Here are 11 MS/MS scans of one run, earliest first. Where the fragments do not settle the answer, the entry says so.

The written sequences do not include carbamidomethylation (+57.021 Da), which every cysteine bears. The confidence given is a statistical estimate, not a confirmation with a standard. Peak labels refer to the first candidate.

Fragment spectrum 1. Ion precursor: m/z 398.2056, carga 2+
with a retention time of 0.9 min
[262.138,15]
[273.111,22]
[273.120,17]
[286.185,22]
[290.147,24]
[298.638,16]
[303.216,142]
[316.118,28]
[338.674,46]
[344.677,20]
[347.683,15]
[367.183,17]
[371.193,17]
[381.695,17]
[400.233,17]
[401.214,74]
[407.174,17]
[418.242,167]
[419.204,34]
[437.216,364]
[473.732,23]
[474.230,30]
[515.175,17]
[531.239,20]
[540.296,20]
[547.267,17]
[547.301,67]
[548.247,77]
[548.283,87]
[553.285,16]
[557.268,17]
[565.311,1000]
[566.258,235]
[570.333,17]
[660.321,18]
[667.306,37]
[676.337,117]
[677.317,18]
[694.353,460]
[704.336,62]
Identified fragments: no assignments
Interpretation: unassigned

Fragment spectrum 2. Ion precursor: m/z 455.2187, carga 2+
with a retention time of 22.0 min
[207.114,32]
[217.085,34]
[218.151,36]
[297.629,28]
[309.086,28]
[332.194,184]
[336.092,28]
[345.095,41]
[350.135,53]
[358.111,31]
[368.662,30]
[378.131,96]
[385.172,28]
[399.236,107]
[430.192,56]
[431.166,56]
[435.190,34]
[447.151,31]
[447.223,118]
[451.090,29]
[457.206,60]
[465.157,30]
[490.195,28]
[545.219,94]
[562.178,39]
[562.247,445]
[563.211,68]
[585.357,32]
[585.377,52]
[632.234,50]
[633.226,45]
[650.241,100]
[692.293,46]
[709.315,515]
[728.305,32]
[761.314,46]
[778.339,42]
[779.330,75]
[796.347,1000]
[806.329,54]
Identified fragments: 218.151 (y(2) +AK), 332.194 (y(3) +N), 447.223 (y(4) +D), 562.247 (y(5) +D), 709.315 (y(6) +F), 796.347 (y(7) +S), 692.293 (b(6)), 430.192 (y(4)-NH3), 545.219 (y(5)-NH3), 778.339 (y(7)-H2O), 779.330 (y(7)-NH3), 350.135 (SFD internal), 378.131 (FDD internal)
Interpretation: LSFDDNAK, 0.98
Calculated mass: 908.4240 Da

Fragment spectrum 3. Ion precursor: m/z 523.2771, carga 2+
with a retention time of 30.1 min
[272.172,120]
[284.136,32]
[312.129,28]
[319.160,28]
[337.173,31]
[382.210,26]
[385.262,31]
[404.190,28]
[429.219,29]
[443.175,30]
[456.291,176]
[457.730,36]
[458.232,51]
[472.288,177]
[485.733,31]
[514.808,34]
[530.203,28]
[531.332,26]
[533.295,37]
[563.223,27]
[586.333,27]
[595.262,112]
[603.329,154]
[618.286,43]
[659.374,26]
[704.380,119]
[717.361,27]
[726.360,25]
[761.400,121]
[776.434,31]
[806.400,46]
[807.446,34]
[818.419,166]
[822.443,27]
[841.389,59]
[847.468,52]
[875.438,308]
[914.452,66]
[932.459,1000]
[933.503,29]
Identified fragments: 272.172 (y(2) +PR), 385.262 (y(3) +I), 472.288 (y(4) +S), 603.329 (y(5) +M), 704.380 (y(6) +T), 761.400 (y(7) +G), 818.419 (y(8) +G), 875.438 (y(9) +G), 932.459 (y(10) +G), 429.219 (y(9)-H2O++), 914.452 (y(10)-H2O), 457.730 (y(10)-H2O++)
Interpretation: IGGGGTMSIPR, 0.99
Calculated mass: 1044.5386 Da

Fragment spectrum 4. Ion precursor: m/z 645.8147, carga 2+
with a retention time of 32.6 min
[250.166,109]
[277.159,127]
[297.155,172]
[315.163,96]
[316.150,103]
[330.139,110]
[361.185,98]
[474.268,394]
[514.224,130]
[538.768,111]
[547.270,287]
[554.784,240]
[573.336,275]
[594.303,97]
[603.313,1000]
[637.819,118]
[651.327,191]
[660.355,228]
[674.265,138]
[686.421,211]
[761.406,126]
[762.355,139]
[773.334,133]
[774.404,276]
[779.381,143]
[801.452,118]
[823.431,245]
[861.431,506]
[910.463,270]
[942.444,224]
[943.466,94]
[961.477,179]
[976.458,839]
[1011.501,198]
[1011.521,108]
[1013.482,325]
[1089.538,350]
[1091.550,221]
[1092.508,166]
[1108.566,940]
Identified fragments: 361.185 (y(3) +EGR), 474.268 (y(4) +L), 573.336 (y(5) +V), 686.421 (y(6) +L), 801.452 (y(7) +D), 961.477 (y(8) +C), 330.139 (b(4)), 943.466 (y(8)-H2O)
Interpretation: SGANCDLVLEGR, 0.95
Calculated mass: 1289.6034 Da

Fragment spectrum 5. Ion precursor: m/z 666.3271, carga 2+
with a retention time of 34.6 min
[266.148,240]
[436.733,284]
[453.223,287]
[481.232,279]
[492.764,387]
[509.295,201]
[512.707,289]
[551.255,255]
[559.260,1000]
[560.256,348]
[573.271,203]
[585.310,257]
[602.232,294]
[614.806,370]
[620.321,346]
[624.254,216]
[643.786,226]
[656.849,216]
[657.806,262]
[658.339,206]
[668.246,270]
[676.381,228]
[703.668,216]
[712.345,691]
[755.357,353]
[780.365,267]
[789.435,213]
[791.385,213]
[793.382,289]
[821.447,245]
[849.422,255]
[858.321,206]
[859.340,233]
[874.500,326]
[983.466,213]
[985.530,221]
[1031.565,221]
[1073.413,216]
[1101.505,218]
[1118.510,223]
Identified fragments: no assignments
Interpretation: no reliable match

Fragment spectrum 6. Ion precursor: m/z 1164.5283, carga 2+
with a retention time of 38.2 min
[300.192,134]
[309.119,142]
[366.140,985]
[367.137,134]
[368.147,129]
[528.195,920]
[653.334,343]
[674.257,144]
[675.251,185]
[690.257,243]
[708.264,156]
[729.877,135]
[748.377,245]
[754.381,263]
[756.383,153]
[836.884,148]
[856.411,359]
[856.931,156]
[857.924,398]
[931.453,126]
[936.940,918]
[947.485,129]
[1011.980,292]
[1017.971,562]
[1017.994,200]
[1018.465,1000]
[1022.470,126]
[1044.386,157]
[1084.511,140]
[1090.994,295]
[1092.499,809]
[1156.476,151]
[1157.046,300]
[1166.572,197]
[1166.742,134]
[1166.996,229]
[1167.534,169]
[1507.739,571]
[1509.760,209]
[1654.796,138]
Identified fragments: no assignments
Interpretation: no confident match

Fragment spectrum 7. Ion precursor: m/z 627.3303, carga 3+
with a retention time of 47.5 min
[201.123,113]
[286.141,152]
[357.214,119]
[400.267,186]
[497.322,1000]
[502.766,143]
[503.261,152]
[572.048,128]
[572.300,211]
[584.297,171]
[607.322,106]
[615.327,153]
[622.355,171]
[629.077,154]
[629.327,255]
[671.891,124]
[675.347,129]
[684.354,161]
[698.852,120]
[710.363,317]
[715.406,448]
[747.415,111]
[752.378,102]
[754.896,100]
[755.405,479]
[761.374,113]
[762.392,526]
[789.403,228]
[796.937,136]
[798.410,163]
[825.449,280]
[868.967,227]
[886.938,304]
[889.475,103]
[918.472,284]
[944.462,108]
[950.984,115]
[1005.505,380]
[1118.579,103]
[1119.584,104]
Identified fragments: no assignments
Interpretation: unassigned

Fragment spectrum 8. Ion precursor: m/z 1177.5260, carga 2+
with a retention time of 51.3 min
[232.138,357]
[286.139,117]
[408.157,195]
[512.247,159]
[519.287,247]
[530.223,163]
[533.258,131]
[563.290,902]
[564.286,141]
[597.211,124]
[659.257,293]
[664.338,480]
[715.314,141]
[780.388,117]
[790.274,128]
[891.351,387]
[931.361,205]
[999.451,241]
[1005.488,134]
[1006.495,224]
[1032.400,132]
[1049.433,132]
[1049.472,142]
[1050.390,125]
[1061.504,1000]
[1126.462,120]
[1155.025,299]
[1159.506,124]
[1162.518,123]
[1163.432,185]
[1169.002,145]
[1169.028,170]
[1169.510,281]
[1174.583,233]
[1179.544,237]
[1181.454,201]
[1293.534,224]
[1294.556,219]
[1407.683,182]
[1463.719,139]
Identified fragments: no assignments
Interpretation: unknown

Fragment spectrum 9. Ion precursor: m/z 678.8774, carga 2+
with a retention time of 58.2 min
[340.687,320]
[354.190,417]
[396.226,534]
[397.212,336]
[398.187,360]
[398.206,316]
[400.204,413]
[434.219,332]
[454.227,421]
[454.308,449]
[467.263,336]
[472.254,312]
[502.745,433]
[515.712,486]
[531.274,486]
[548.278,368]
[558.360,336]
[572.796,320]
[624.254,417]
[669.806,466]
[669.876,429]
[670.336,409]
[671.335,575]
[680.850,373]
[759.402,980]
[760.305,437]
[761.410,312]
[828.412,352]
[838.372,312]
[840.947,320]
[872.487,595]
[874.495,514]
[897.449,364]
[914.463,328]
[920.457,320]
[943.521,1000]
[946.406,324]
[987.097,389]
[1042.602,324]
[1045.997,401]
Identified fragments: 759.402 (y(6)), 872.487 (y(7) +L), 943.521 (y(8) +A), 1042.602 (y(9) +V), 396.226 (b(4)-H2O), 397.212 (b(4)-NH3), 467.263 (b(5)-H2O), 669.876 (parent-H2O++)
Interpretation: QSVVALEEVINR, 0.85
Calculated mass: 1355.7409 Da

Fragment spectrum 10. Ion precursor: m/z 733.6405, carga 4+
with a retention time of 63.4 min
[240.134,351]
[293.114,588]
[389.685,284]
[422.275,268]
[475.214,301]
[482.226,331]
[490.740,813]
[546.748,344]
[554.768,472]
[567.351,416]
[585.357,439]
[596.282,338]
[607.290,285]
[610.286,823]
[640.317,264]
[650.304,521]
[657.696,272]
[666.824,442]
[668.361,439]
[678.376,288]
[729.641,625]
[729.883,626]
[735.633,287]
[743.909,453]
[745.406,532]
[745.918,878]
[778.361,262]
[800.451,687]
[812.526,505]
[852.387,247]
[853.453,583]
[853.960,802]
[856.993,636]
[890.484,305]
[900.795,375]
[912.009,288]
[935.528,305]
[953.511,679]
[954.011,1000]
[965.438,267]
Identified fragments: no assignments
Interpretation: no peptide assigned

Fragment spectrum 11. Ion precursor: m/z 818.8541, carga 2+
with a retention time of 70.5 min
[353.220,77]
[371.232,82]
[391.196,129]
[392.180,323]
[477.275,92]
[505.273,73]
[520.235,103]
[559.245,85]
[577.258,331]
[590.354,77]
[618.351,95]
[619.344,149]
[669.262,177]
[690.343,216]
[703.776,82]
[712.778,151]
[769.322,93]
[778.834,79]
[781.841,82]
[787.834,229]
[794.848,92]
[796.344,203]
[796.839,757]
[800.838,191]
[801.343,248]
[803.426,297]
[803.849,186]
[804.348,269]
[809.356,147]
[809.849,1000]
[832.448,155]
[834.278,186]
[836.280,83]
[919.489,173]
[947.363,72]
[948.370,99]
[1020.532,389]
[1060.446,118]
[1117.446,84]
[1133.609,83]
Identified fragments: no assignments
Interpretation: unidentified

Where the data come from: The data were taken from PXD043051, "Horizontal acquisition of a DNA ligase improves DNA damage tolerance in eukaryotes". Sample from Adineta vaga. Digestion protease: trypsin. Analysis was carried out on timsTOF Pro.